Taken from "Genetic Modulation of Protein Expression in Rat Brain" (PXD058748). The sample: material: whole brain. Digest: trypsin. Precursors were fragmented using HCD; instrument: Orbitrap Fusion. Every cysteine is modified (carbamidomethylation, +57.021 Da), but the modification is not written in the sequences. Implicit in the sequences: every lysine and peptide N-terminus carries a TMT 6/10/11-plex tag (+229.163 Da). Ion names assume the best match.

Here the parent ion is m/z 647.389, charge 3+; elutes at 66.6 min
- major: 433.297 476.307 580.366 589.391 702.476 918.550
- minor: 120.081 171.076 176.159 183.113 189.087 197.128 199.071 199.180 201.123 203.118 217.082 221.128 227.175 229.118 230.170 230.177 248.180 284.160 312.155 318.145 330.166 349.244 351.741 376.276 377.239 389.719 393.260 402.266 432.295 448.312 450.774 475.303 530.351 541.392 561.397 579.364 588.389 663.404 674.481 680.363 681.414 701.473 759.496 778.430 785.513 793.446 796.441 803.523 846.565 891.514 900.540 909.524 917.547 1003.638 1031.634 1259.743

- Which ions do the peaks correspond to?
  y1 376.276 | y2 433.297 | y3 580.366 | y4 681.414 | y5 796.441 | y6 909.524 | b1 377.239 | b2 476.307 | b3 589.391 | b4 702.476 | b5 803.523 | b6 918.550 | b7 1031.634 | b9 1259.743 | y4-H2O 663.404 | y5-H2O 778.430 | y5-H2O^2 389.719 | y6-H2O 891.514 | b5-H2O 785.513 | b6-H2O 900.540 | a1 349.244 | a2 448.312 | a3 561.397 | a4 674.481 | a7 1003.638 | int. TD-CO 189.087 | int. TD-H2O 199.071 | int. LI-CO 199.180 | int. DI-CO 201.123 | int. TD 217.082 | int. LI 227.175 | int. DI 229.118 | int. ITD-H2O 312.155 | int. ITD 330.166 | Imm-F 120.081 | intact tag 230.170

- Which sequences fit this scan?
  1. FVLITDILDTFGK	very high, 99%

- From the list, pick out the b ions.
  b1, b2, b3, b4, b5, b6, b7 and b9.

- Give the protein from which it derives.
  VPS35 endosomal protein-sorting factor-like (Vps35l, Q5XI83), residues 231 to 243.